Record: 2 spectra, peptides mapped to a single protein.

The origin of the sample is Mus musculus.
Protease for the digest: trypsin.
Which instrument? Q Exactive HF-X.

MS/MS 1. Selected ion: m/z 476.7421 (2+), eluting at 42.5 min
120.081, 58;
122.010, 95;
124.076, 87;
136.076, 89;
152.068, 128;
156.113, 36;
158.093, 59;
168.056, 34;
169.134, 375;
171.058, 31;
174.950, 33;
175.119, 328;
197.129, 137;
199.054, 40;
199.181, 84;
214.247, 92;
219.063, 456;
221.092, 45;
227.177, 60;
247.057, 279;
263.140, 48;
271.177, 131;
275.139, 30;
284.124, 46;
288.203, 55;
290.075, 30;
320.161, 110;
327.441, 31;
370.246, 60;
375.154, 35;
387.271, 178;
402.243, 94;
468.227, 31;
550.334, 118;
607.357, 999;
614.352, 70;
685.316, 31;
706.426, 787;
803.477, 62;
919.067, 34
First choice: C(mmts)PVGYVLR
Conf.: 0.99
Could also be: none
Matched peaks:
122.010: a1
136.076: Y immonium
158.093: y1-NH3
169.134: int(PV-CO)
175.119: y1
197.129: int(PV)
219.063: a2
221.092: int(GY)
247.057: b2
263.140: int(YV)
271.177: y2-NH3
288.203: y2
320.161: int(VGY)
370.246: y3-NH3
387.271: y3
402.243: y7++
468.227: precursor-NH3++
550.334: y4
607.357: y5
706.426: y6
803.477: y7

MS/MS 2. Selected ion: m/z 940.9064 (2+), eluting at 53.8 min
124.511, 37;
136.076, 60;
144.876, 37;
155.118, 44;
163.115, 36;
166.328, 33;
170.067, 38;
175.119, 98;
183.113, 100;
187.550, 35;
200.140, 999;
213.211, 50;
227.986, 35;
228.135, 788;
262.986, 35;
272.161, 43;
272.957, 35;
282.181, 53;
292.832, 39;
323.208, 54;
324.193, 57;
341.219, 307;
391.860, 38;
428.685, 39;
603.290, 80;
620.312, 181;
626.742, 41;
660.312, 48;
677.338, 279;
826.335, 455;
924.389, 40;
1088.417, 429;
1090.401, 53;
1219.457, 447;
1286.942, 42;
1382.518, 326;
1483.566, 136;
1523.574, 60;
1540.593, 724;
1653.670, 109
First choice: NLIGTYMC(mmts)IC(mmts)GPGYQR
Conf.: 0.99
Could also be: none
Matched peaks:
136.076: Y immonium
175.119: y1
200.140: a2
228.135: b2
272.161: int(IGT)
323.208: b3-H2O
324.193: b3-NH3
341.219: b3
603.290: y5-NH3
620.312: y5
660.312: y6-NH3
677.338: y6
826.335: y7
1088.417: y9
1219.457: y10
1382.518: y11
1483.566: y12
1523.574: y13-NH3
1540.593: y13
1653.670: y14

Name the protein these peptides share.
Fibrillin-1 (Fbn1, Q61554).